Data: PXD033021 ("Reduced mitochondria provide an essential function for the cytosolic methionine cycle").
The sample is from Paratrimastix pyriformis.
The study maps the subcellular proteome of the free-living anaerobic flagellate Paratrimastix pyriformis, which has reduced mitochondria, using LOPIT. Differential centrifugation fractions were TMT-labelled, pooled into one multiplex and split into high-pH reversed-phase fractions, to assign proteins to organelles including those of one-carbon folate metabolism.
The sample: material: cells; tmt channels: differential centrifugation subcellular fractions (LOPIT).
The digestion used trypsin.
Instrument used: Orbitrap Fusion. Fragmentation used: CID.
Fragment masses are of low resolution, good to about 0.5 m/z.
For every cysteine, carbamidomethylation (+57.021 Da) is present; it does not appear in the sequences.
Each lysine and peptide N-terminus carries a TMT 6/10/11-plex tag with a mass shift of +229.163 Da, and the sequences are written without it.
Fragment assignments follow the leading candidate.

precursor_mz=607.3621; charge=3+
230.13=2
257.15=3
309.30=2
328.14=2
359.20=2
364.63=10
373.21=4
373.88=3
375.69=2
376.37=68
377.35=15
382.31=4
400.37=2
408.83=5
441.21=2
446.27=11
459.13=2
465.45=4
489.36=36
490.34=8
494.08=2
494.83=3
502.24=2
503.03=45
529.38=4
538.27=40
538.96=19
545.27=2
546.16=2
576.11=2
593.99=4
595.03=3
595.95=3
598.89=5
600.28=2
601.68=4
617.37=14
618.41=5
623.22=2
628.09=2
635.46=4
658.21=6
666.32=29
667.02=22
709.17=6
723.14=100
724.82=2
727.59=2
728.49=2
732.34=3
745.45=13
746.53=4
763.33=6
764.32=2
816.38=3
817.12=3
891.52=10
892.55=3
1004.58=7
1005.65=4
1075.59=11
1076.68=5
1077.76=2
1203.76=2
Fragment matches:
m/z 376.37: y1 +K
m/z 489.36: y2 +I
m/z 617.37: y3 +Q
m/z 745.45: y4 +Q
m/z 408.83: y5 2+ +A
m/z 465.45: y6 2+ +L
m/z 359.20: b1 +E
m/z 635.46: b3 +YL
m/z 763.33: b4 +Q
m/z 891.52: b5 +Q
m/z 446.27: b5 2+
m/z 1004.58: b6 +L
m/z 503.03: b6 2+
m/z 1075.59: b7 +A
m/z 538.27: b7 2+
m/z 666.32: b9 2+ +QQ
m/z 723.14: b10 2+ +I
m/z 728.49: y4-NH3
m/z 377.35: y1 iso1
m/z 490.34: y2 iso1
m/z 618.41: y3 iso1
m/z 746.53: y4 iso1
m/z 764.32: b4 iso1
m/z 892.55: b5 iso1
m/z 1005.65: b6 iso1
m/z 1076.68: b7 iso1
Plausible peptides:
1) EYLQQLAQQIK (confidence 99%)
Modified residues: only the fixed ones
Calculated mass: 1819.0609 Da
Precursor mass error: +1.9 ppm
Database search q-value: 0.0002
From protein: Radial spoke protein 11 (PAPYR_3325, A0ABQ8UMA9)
Position in protein: 193-203
Taxon: Paratrimastix pyriformis
Order taken from the database: Y2-L3